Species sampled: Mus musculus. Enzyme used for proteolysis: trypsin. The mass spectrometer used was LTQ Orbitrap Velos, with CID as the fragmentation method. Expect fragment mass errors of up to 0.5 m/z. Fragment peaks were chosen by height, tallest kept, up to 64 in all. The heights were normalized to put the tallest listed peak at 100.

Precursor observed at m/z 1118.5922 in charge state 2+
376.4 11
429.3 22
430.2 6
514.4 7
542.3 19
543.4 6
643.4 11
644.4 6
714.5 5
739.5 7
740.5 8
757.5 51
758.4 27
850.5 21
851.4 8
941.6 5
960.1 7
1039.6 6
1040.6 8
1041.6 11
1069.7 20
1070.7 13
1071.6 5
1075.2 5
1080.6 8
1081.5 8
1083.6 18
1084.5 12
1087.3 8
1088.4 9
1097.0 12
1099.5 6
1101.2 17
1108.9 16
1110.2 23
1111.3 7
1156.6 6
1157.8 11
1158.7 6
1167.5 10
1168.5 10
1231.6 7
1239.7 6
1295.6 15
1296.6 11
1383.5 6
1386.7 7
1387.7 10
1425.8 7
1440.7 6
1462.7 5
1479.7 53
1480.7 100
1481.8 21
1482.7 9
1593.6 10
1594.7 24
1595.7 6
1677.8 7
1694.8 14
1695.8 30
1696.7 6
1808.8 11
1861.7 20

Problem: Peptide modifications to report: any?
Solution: Reportable modification: yes; a TMT 6/10/11-plex tag on the N-terminus, N-ethylmaleimide on C13 and a TMT 6/10/11-plex tag on K16.

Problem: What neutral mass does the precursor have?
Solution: The neutral mass is 2235.170 Da, from (m/z − 1.00728) × 2.

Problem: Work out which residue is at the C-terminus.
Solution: Lysine [K].

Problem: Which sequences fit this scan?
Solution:
  [TMT6plex]-AQITNPSGASTEC[Nethylmaleimide]FVK[TMT6plex] (confidence 99%)

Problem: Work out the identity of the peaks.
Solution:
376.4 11 y1
429.3 22 b2
430.2 6 b2 isotope
514.4 7 a3
542.3 19 b3
543.4 6 b3 isotope
643.4 11 b4
644.4 6 ?
714.5 5 ?
739.5 7 b5-18
740.5 8 b5-17
757.5 51 b5
758.4 27 b5 isotope
850.5 21 y4
851.4 8 y4 isotope
941.6 5 b7
960.1 7 ?
1039.6 6 ?
1040.6 8 ?
1041.6 11 a9
1069.7 20 b9
1070.7 13 b9 isotope
1071.6 5 ?
1075.2 5 ?
1080.6 8 y6
1081.5 8 ?
1083.6 18 ?
1084.5 12 ?
1087.3 8 ?
1088.4 9 ?
1097.0 12 ?
1099.5 6 ?
1101.2 17 ?
1108.9 16 ?
1110.2 23 ?
1111.3 7 ?
1156.6 6 b10
1157.8 11 ?
1158.7 6 ?
1167.5 10 y7
1168.5 10 ?
1231.6 7 ?
1239.7 6 b11-18
1295.6 15 y9
1296.6 11 y9 isotope
1383.5 6 ?
1386.7 7 b12
1387.7 10 ?
1425.8 7 ?
1440.7 6 ?
1462.7 5 y11-17
1479.7 53 y11
1480.7 100 ?
1481.8 21 ?
1482.7 9 ?
1593.6 10 ?
1594.7 24 ?
1595.7 6 ?
1677.8 7 y13-17
1694.8 14 y13
1695.8 30 ?
1696.7 6 ?
1808.8 11 ?
1861.7 20 ?